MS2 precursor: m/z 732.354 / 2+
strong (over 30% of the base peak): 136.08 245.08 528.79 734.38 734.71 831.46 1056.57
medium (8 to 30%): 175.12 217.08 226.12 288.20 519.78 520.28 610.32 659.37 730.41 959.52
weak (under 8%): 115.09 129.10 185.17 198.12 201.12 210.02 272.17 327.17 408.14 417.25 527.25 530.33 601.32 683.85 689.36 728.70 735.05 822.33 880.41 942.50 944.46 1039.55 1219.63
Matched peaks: 175.12 is y1; 288.20 is y2; 417.25 is y3; 530.33 is y4; 659.37 is y5; 730.41 is y6; 831.46 is y7; 959.52 is y8; 1056.57 is y9; 528.79 is y9^2+; 1219.63 is y10; 610.32 is y10^2+; 245.08 is b2; 408.14 is b3; 942.50 is y8-17; 1039.55 is y9-17; 519.78 is y9-18^2+; 601.32 is y10-18^2+; 217.08 is a2; 198.12 is PQ-28 internal; 226.12 is PQ internal; 327.17 is PQT internal; 527.25 is PQTAE internal; 136.08 is Y immonium; 520.28 is y9-18^2+ M+1
Sequence: DEYPQTAEIELR, very high, 99%
Elemental formula: C63H98N16O24
Monoisotopic mass: 1462.6940 Da
Matched intensity: 74%
Taxon: Synechocystis sp.
Residues the ladder does not order: D1-E2

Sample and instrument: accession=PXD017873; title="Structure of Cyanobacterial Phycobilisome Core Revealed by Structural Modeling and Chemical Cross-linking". In terms of species, the sample is from Synechocystis sp. PCC 6803 substr. GT-S. The sample: treatment: BS3 chemical cross-linking. The digest was prepared with trypsin. Instrument of acquisition: Q Exactive HF.